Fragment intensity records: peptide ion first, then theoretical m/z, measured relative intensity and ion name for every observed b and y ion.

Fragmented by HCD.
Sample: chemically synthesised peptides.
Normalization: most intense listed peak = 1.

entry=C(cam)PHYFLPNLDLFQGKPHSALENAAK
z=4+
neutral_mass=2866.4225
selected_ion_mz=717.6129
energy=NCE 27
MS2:
147.113,"0.115" [y1]
218.150,"0.038" [y2]
258.091,"0.038" [b2]
458.213,"0.115" [b7^2+]
499.932,"0.077" [y14^3+]
515.234,"0.154" [b8^2+]
519.272,"0.115" [y10^2+]
537.626,"0.154" [y15^3+]
571.776,"0.115" [b9^2+]
575.969,"0.154" [y16^3+]
583.320,"0.077" [y11^2+]
611.831,"0.385" [y12^2+]
613.664,"0.077" [y17^3+]
629.290,"0.346" [b10^2+]
645.357,"0.077" [y6]
675.860,"0.346" [y13^2+]
684.029,"0.500" [y19^3+]
685.832,"0.077" [b11^2+]
689.009,"0.038" [b17^3+]
705.281,"0.154" [b5]
716.394,"0.077" [y7]
749.394,"1.000" [y14^2+]
803.426,"0.077" [y8]
805.936,"0.423" [y15^2+]
818.365,"0.769" [b6]
823.395,"0.115" [b13^2+]
860.422,"0.385" [b22^3+]
863.450,"0.846" [y16^2+]
870.787,"0.077" [y23^3+]
919.992,"0.192" [y17^2+]
977.013,"0.077" [y18^2+]
1025.539,"0.154" [y19^2+]
1029.461,"0.231" [b8]
1037.537,"0.231" [y10]
1257.572,"0.077" [b10]

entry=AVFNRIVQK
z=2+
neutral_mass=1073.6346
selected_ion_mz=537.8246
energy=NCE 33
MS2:
147.113,"0.310" [y1]
171.113,"0.320" [b2]
275.171,"0.170" [y2]
294.666,"0.050" [b5^2+]
318.181,"0.030" [b3]
351.208,"0.030" [b6^2+]
374.240,"0.090" [y3]
379.238,"0.020" [y6^2+]
452.772,"0.370" [y7^2+]
487.324,"0.030" [y4]
502.306,"0.180" [y8^2+]
588.325,"0.290" [b5]
643.425,"0.060" [y5]
701.409,"0.300" [b6]
757.468,"0.270" [y6]
800.478,"0.640" [b7]
904.536,"1.000" [y7]
928.536,"0.330" [b8]
1003.605,"0.030" [y8]

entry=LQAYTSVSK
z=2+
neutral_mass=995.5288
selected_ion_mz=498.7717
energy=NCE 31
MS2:
147.113,"0.040" [y1]
234.145,"0.180" [y2]
242.150,"0.420" [b2]
313.187,"0.080" [b3]
333.213,"0.080" [y3]
342.682,"0.030" [y6^2+]
420.245,"0.150" [y4]
476.250,"0.030" [b4]
521.293,"0.190" [y5]
684.356,"0.240" [y6]
755.393,"1.000" [y7]
883.452,"0.110" [y8]